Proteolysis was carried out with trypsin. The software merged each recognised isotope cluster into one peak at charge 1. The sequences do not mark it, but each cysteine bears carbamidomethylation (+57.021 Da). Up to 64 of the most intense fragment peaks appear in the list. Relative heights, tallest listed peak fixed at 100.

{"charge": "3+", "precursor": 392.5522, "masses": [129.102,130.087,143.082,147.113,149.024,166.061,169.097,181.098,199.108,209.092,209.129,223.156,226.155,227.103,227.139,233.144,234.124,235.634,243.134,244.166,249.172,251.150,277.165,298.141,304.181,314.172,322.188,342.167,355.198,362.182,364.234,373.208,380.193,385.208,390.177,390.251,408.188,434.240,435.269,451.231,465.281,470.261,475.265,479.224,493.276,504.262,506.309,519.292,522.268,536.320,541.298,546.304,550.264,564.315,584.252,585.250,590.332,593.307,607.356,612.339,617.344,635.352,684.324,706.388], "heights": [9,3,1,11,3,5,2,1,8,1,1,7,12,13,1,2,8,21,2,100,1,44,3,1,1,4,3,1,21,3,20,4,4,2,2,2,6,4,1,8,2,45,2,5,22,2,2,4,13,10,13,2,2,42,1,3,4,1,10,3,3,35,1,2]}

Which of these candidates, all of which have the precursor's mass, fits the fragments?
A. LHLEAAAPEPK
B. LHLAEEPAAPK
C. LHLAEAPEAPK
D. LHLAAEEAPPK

Best fit: A

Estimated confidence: 99%
Marked peaks:
m/z 129.102: y1-H2O+
m/z 130.087: y1-NH3+
m/z 143.082: AA internal
m/z 147.113: y1+
m/z 169.097: AP internal
m/z 199.108: PE-CO internal
m/z 209.092: PE-H2O internal
m/z 223.156: a2+
m/z 226.155: y2-H2O+
m/z 227.103: PE internal
m/z 227.139: y2-NH3+
m/z 235.634: y4++
m/z 243.134: LE internal
m/z 244.166: y2+
m/z 251.150: b2+
m/z 298.141: APE internal
m/z 314.172: LEA internal
m/z 355.198: y3-H2O+
m/z 362.182: HLE-H2O internal
m/z 364.234: b3+
m/z 373.208: y3+
m/z 380.193: HLE internal
m/z 385.208: LEAA internal
m/z 451.231: HLEA internal
m/z 465.281: a4+
m/z 470.261: y4+
m/z 475.265: b4-H2O+
m/z 493.276: b4+
m/z 536.320: a5+
m/z 541.298: y5+
m/z 546.304: b5-H2O+
m/z 564.315: b5+
m/z 607.356: a6+
m/z 612.339: y6+
m/z 617.344: b6-H2O+
m/z 635.352: b6+
m/z 706.388: b7+